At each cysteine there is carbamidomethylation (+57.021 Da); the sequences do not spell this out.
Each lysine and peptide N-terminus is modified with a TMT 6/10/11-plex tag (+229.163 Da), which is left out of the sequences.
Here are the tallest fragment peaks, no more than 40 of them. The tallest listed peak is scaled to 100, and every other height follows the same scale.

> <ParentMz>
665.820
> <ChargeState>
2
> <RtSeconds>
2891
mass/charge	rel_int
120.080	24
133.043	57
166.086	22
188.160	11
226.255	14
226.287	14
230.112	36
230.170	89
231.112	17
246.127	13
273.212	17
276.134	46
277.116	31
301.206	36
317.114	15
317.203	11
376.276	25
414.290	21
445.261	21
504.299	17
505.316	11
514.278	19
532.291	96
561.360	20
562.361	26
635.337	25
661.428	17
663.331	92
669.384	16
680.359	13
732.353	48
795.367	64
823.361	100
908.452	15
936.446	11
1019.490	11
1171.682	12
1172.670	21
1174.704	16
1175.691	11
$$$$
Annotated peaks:
166.086  y1 +F
317.203  b1 +S
445.261  b3 +AG
532.291  b4 +S
663.331  b5 +M
823.361  b6 +C
936.446  b7 +I
276.134  y2-H2O
277.116  y2-NH3
514.278  b4-H2O
1019.490  b8-H2O
504.299  a4
635.337  a5
795.367  a6
908.452  a7
120.080  immonium F
133.043  immonium C(cam)
230.170  whole tag
Sequence: SAGSMCITQF
How sure: 99%
Competing matches: none
Modified residues: only the fixed ones; Chemical formula: C53[13C]4H92N13[15N]O18S2; Calculated mass: 1329.6260 Da; Matched intensity: 64%; Bond coverage: 7 of 9; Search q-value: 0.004; From protein: Chromatin assembly factor 1 subunit A (CHAF1A, Q13111); Species: Homo sapiens; Neutral mass: 1329.625 Da; Termini: one end was not made by the enzyme; Residues whose order the peaks leave open: A2-G3, T8-Q9

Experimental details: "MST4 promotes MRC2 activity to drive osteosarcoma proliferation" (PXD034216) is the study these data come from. The sample material stems from Homo sapiens. Experimental condition: strain: SaOS-2; material: osteosarcoma cells; tmt mix: MST4 overexpression and empty vector control, three replicates each. Proteolysis: trypsin. Fragmentation by HCD; spectra measured on Orbitrap Fusion.